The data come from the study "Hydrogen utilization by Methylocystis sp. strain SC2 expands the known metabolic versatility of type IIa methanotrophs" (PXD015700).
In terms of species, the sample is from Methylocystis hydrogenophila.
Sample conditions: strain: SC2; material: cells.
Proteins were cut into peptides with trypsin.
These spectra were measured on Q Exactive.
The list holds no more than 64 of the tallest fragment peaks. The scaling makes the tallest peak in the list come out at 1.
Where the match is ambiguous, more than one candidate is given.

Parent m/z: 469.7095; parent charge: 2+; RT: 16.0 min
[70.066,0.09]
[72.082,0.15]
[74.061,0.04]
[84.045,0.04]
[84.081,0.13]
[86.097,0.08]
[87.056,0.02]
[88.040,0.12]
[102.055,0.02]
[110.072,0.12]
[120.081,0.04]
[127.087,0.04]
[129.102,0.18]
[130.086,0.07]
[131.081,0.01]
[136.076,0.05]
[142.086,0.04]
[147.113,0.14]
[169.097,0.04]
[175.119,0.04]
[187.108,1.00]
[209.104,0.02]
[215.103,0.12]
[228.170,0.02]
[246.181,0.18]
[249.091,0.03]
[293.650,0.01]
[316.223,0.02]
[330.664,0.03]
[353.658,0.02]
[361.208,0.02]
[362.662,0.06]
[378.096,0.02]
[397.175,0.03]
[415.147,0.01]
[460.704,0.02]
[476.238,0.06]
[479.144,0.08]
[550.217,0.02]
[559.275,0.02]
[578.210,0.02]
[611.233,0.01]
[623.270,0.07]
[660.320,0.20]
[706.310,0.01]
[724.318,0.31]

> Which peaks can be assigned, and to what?
y1 +K (147.113); y2 +V (246.181); y3 +D (361.208); y4 +D (476.238); y5 +M[Oxidation] (623.270); y6 +T (724.318); y6^2+ (362.662); b2 +DV (215.103); b5 +TM[Oxidation]D (578.210); y1-H2O (129.102); y1-NH3 (130.086); y2-H2O (228.170); y5-CH4SO (559.275); y6-CH4SO (660.320); y6-H2O (706.310); y6-CH4SO^2+ (330.664); y6-H2O^2+ (353.658); a1 (88.040); a2 (187.108); a5 (550.217); precursor-H2O^2+ (460.704); internal TM[Oxidation] (249.091); internal M[Oxidation]DD (378.096); internal TM[Oxidation]DD (479.144); immonium V (72.082); immonium T (74.061); immonium K-NH3 (84.081)

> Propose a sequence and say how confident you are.
1) DVTM[Oxidation]DDVK [high, 99%]

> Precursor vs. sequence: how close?
Calculated m/z 469.7104 implies an error of -1.9 ppm.

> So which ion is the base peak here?
At m/z 187.108 the ion is a2, which denotes the first 2 residues (DV), charge 1+, minus CO.

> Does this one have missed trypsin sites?
There are none.